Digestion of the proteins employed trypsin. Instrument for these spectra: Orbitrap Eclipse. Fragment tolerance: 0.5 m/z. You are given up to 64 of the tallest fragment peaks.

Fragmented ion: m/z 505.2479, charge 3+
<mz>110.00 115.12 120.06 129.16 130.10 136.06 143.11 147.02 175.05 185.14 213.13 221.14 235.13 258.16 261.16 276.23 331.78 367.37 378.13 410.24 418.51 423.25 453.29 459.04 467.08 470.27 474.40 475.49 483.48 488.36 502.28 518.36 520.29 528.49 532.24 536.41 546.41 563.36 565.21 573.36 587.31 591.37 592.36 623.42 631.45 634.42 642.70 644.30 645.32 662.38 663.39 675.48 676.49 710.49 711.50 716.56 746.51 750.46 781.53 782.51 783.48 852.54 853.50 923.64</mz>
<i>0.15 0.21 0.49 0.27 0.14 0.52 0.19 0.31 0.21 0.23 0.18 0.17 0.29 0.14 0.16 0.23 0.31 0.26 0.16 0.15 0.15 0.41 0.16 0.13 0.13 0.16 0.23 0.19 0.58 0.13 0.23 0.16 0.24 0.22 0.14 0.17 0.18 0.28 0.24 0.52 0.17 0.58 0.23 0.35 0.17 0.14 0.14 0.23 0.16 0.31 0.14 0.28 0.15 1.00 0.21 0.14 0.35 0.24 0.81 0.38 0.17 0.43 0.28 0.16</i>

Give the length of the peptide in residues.
Length: 17 residues.

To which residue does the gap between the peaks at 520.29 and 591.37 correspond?
Peak-to-peak difference 71.08; matches alanine (A), residue mass 71.04.

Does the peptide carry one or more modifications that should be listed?
Nope.

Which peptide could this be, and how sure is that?
YGGGAGGAAAASSLFEK, very strong

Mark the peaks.
147.02 = y(1); 276.23 = y(2); 423.25 = y(3); 536.41 = y(4); 623.42 = y(5); 710.49 = y(6); 781.53 = y(7); 852.54 = y(8); 923.64 = y(9); 221.14 = b(2); 520.29 = b(7); 591.37 = b(8); 662.38 = b(9); 331.78 = b(9)^2; 367.37 = b(10)^2; 129.16 = y(1)-H2O; 518.36 = y(4)-H2O; 502.28 = b(7)-H2O; 573.36 = b(8)-H2O; 120.06 = imm. F; 136.06 = imm. Y; 592.36 = b(8) M+1; 663.39 = b(9) M+1; 711.50 = y(6) M+1; 782.51 = y(7) M+1; 853.50 = y(8) M+1

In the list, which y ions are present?
y1, y2, y3, y4, y5, y6, y7, y8 and y9.